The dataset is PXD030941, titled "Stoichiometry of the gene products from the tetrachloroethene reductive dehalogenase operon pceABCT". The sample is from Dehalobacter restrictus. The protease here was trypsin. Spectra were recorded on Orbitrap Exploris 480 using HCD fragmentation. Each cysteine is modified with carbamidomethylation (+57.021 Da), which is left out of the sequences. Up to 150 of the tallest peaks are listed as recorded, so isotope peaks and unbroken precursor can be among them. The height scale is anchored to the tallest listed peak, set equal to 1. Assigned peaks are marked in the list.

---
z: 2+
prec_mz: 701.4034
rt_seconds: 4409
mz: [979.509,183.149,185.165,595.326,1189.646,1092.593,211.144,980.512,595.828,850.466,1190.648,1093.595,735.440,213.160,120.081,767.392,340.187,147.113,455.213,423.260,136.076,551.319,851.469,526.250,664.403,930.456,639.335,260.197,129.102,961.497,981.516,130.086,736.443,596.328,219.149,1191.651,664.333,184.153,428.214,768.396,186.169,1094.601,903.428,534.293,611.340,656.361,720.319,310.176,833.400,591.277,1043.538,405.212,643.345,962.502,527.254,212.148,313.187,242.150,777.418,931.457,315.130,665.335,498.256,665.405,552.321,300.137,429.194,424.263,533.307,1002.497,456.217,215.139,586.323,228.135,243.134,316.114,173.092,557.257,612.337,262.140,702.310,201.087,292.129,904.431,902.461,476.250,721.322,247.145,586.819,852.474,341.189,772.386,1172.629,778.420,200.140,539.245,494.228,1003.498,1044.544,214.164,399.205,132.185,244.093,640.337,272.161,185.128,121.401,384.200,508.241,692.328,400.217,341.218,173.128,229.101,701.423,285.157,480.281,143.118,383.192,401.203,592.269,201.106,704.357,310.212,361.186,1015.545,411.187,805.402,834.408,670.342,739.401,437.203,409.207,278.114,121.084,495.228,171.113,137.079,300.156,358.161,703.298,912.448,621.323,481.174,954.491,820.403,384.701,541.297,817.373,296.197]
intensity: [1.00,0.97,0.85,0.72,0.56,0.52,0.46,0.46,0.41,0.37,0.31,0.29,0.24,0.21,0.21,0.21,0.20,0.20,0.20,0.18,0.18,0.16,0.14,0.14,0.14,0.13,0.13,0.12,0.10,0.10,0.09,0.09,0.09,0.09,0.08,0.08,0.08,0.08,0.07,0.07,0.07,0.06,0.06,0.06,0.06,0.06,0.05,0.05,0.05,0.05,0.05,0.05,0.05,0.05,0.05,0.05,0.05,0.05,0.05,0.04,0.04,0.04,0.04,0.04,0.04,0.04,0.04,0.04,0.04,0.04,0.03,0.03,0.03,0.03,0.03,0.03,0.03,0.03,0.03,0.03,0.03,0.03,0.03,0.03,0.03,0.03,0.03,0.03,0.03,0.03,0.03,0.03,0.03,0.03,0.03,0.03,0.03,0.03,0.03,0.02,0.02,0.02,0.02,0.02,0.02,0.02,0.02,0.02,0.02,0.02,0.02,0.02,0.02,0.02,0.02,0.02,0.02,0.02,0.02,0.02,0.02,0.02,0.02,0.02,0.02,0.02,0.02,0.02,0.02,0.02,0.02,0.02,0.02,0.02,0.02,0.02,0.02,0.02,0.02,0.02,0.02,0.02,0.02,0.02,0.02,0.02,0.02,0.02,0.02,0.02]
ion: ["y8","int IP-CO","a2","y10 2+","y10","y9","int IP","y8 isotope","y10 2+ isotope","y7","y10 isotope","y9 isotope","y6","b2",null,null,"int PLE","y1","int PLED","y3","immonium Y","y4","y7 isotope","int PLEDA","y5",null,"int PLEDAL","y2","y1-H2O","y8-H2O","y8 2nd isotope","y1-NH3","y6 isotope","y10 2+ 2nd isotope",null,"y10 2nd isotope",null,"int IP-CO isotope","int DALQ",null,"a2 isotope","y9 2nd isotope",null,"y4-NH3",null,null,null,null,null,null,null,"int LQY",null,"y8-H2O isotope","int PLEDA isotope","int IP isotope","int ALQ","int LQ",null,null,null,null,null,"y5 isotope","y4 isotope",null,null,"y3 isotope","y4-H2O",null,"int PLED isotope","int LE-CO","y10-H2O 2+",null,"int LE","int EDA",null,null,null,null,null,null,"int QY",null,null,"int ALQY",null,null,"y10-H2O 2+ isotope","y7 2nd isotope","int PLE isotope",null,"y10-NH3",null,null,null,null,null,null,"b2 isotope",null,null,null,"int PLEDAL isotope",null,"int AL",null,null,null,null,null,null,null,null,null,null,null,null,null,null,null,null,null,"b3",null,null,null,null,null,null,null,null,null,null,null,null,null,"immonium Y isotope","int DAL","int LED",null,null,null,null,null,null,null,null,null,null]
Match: VIPLEDALQYLK
How sure: near certain
Other contenders: none found
Formula: C66H108N14O19 | Calculated monoisotopic mass: 1400.7915 Da | Explained intensity: 79% | Backbone bonds with an ion: 10 of 11 | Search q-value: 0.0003 | Protein's organism: Dehalobacter restrictus | Observed mass: 1400.792 Da